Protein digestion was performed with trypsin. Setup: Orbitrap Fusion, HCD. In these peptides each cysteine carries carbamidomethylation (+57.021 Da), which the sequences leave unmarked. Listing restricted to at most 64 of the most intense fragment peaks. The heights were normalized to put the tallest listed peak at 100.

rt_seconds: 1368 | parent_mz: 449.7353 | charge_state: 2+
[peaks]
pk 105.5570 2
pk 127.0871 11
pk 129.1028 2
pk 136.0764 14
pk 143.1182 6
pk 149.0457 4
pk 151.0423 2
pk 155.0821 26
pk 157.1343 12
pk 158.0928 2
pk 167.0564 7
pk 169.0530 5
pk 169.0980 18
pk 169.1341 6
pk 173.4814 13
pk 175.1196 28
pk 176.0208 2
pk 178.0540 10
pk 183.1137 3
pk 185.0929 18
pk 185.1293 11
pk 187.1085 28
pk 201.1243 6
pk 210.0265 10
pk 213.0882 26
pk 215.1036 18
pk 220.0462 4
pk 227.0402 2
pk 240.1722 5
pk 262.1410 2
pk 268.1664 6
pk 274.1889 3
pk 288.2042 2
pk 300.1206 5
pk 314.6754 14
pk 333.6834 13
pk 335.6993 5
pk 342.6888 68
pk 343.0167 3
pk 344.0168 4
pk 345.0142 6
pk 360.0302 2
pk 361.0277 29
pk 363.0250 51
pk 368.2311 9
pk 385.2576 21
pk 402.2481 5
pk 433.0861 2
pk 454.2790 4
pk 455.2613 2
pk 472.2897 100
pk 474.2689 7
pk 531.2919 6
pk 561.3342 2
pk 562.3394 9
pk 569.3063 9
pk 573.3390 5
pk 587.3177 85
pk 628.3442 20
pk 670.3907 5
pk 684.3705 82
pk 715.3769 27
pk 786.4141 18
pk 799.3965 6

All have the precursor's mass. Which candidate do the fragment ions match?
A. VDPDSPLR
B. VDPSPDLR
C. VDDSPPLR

Answer: A, VDPDSPLR. Matches (b and y ions) = 9 for A, 7 for B and 7 for C.

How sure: confident
Assigned peaks:
- 472.2897: y4
- 587.3177: y5
- 684.3705: y6
- 342.6888: y6 2+
- 187.1085: a2
- 175.1196: y1
- 213.0882: internal DP
- 385.2576: y3
- 185.0929: internal SP
- 215.1036: b2
- 333.6834: y6-H2O 2+
- 368.2311: y3-NH3
- 569.3063: y5-H2O
- 799.3965: y7
- 300.1206: internal PDS
- 454.2790: y4-H2O
- 288.2042: y2
- 158.0928: y1-NH3
- 455.2613: y4-NH3